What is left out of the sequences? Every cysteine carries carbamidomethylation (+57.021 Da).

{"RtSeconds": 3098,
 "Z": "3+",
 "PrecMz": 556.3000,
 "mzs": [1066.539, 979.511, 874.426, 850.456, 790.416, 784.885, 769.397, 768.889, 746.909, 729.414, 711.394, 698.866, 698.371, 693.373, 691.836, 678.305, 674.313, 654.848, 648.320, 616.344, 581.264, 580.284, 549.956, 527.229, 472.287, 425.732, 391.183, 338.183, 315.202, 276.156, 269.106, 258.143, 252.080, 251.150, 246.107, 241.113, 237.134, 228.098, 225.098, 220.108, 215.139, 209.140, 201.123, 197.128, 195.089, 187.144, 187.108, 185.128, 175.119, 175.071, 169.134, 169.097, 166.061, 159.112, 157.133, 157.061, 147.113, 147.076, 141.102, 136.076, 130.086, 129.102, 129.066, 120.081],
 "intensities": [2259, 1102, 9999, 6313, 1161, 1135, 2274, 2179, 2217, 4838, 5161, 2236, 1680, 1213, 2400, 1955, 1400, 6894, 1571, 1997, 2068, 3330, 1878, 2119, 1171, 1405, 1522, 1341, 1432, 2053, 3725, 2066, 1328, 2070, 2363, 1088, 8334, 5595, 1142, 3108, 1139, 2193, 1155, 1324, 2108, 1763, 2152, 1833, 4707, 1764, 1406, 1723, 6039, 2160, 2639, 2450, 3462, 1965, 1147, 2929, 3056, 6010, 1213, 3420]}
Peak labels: 129.10: y1-H2O; 130.09: y1-NH3; 147.08: a2; 147.11: y1; 157.06: b2-H2O; 175.07: b2; 228.10: b3-H2O; 246.11: b3; 258.14: y2-H2O; 276.16: y2; 338.18: internal-SHL; 391.18: y3; 654.85: y12(2+); 711.39: y13(2+); 729.41: y6; 746.91: y14(2+); 790.42: y15(2+)
Top candidate: SSALGGQSHLPIKDEK [90%]
Modifications: none | Chemical formula: C71H119N21O25 | Precursor error: +5.7 ppm | Intensity explained: 32% | Organism: Homo sapiens | Observed mass: 1665.878 Da

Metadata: Sample species: Homo sapiens. Sample details: run type: fraction series; strain: HEK293; material: cells; dose: 250 µg peptide; fraction: 06. The spectra were recorded with HCD fragmentation.